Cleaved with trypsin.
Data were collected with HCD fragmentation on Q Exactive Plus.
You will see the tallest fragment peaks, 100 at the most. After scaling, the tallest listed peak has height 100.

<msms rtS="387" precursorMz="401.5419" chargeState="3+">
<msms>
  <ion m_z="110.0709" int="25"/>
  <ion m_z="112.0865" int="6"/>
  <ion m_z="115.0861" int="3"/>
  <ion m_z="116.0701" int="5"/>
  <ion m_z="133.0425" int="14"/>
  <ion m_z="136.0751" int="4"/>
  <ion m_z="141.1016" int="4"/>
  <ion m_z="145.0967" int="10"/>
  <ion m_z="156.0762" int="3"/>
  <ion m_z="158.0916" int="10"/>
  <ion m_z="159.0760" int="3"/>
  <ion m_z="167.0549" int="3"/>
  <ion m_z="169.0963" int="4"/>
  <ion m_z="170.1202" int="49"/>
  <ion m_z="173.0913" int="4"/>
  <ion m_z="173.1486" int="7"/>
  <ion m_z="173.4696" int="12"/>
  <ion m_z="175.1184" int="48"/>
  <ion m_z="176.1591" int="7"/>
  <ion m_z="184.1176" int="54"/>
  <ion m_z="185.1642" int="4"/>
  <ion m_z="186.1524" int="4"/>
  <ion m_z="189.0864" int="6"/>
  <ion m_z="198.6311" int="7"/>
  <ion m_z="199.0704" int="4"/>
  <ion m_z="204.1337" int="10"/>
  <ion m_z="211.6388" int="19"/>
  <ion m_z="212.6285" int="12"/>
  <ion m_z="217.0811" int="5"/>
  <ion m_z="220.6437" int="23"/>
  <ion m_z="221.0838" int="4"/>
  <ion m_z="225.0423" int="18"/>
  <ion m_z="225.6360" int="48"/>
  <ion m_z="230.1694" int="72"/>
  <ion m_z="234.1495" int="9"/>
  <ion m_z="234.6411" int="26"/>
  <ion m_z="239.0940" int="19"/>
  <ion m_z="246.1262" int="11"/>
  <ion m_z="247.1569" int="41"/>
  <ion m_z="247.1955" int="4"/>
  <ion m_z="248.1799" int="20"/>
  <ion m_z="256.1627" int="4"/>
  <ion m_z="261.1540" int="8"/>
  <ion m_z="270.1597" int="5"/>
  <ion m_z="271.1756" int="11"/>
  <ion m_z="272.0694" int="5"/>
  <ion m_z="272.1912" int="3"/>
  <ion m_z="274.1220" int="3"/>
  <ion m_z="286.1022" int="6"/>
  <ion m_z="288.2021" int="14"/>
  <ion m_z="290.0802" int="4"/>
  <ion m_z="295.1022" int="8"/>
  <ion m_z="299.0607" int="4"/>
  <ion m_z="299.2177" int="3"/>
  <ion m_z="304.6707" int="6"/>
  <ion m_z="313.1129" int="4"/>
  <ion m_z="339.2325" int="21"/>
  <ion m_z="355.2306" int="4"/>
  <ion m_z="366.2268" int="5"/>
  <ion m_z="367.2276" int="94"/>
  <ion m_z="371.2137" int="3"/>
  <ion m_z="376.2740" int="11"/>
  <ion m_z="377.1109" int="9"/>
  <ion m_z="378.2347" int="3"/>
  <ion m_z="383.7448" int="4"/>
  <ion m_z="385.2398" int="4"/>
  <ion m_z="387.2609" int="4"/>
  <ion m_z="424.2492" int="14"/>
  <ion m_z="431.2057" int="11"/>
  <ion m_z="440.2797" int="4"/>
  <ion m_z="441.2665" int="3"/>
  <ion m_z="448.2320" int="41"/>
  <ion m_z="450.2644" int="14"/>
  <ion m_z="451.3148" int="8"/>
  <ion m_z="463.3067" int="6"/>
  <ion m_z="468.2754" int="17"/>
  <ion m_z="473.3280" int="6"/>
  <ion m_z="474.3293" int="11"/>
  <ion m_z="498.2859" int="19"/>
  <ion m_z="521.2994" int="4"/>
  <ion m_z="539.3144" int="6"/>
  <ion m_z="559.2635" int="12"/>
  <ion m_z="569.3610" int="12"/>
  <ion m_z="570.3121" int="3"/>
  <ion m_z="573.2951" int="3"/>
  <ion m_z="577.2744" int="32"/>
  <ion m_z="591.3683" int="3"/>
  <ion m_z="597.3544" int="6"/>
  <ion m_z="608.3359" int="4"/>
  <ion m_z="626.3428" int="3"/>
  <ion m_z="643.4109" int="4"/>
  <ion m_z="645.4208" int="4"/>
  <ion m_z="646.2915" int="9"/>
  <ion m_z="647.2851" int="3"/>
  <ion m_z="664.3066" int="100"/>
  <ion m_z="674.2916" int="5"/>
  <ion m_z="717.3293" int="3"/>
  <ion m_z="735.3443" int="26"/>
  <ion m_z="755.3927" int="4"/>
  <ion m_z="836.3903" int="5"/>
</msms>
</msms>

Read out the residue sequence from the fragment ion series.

At charge 3+, a precursor m/z of 401.5419 gives a neutral mass of 1201.604 Da.

Here is the y series, read from the C-terminus and starting from water plus a proton (19.018):
y1 175.1184: +156.1006 = R
y2 288.2021: +113.0837 = L/I
y3 448.2320: +160.0299 = C(+57.02)
y4 577.2744: +129.0424 = E
y5 664.3066: +87.0322 = S
y6 735.3443: +71.0377 = A
y7 836.3903: +101.0460 = T
Last y -> MH+ (whole peptide): 366.22 = H with the terminal +229.16

The b series is read from the N-terminus and starts from a proton (1.007):
b1 367.2276: +366.2203 = H with the terminal +229.16
b2 468.2754: +101.0478 = T
b3 539.3144: +71.0390 = A
b4 626.3428: +87.0284 = S
b5 755.3927: +129.0499 = E
Beyond the last b ion, up to the whole peptide (MH+, less water): 429.21 = a gap that this step does not resolve

The match is the peptide [TMT6plex]-HTASEC[Carbamidomethyl]LR. Its calculated mass is 1201.608 Da. The masses do not tell L from I, so that choice is not read from the ladders.

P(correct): 99%
Peak assignments:
immonium H 110.0709
immonium R-NH3 112.0865
immonium C(cam) 133.0425
int(TA-CO) 145.0967
y1-NH3+ 158.0916
int(AS) 159.0760
int(TA) 173.0913
y1+ 175.1184
b1++ 184.1176
int(SE-CO) 189.0864
int(SE-H2O) 199.0704
int(SE) 217.0811
b2-H2O++ 225.6360
intact tag 230.1694
b2++ 234.6411
int(C[Carbamidomethyl]L-CO) 246.1262
b3-H2O++ 261.1540
b3++ 270.1597
y2-NH3+ 271.1756
int(EC[Carbamidomethyl]-H2O) 272.0694
int(C[Carbamidomethyl]L) 274.1220
y2+ 288.2021
int(EC[Carbamidomethyl]) 290.0802
b4-H2O++ 304.6707
a1+ 339.2325
b1+ 367.2276
int(SEC[Carbamidomethyl]) 377.1109
y3-NH3+ 431.2057
a2+ 440.2797
y3+ 448.2320
b2-H2O+ 450.2644
b2+ 468.2754
b3-H2O+ 521.2994
b3+ 539.3144
y4-H2O+ 559.2635
y4+ 577.2744
b4-H2O+ 608.3359
b4+ 626.3428
y5-H2O+ 646.2915
y5-NH3+ 647.2851
y5+ 664.3066
y6-H2O+ 717.3293
y6+ 735.3443
b5+ 755.3927
y7+ 836.3903